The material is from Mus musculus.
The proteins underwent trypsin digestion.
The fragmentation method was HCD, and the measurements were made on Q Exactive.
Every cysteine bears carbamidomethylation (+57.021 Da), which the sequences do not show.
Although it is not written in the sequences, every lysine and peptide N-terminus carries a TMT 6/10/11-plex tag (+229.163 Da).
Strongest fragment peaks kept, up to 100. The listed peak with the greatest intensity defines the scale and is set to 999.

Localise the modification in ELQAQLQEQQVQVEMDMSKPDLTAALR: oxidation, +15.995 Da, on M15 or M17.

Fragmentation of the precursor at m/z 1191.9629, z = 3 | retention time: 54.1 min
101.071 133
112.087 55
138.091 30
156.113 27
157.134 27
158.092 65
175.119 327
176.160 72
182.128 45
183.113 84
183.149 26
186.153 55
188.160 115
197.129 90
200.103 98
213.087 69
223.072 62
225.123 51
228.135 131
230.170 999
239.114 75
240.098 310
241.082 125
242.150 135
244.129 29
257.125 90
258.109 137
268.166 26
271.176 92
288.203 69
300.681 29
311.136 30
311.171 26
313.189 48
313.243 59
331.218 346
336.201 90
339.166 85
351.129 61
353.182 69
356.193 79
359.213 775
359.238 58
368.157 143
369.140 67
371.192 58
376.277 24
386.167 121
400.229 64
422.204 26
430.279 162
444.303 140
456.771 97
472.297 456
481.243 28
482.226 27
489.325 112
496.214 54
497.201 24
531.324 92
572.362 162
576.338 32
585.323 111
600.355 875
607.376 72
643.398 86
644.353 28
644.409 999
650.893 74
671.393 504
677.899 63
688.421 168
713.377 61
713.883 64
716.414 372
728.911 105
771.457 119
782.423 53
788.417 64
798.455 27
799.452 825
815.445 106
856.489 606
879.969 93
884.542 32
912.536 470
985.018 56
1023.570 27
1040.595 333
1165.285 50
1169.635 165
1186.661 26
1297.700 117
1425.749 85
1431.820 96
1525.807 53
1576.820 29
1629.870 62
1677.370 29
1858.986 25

What is seen for y11^2 at 716.414 and y11 at 1431.820 fits M15 and does not fit M17. The site is M15, that is, ELQAQLQEQQVQVEM[Oxidation]DMSKPDLTAALR.

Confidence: almost certain
Peak labels: 101.071 (imm Q), 112.087 (imm R-17), 158.092 (y1-17), 175.119 (y1), 200.103 (int(QA)), 213.087 (int(PD)), 228.135 (int(QV)), 230.170 (cleaved tag), 240.098 (int(QE-18)), 242.150 (int(LQ)), 244.129 (int(TAA)), 257.125 (int(QQ)), 258.109 (int(QE)), 271.176 (y2-17), 288.203 (y2), 313.189 (int(LQA)), 331.218 (a1), 353.182 (int(LQE-18)), 356.193 (int(QQV)), 359.213 (b1), 359.238 (y3), 368.157 (int(QEQ-18)), 371.192 (int(LQE)), 386.167 (int(QEQ)), 430.279 (y4), 444.303 (a2), 472.297 (b2), 531.324 (y5), 572.362 (a3), 576.338 (int(MSK)), 600.355 (b3), 607.376 (y9^2), 643.398 (a4), 644.409 (y6), 650.893 (y10^2), 671.393 (b4), 716.414 (y11^2), 771.457 (a5), 782.423 (b5-17), 799.452 (b5), 856.489 (y8), 884.542 (a6), 912.536 (b6), 1023.570 (b7-17), 1040.595 (b7), 1169.635 (b8), 1297.700 (b9), 1425.749 (b10), 1431.820 (y11)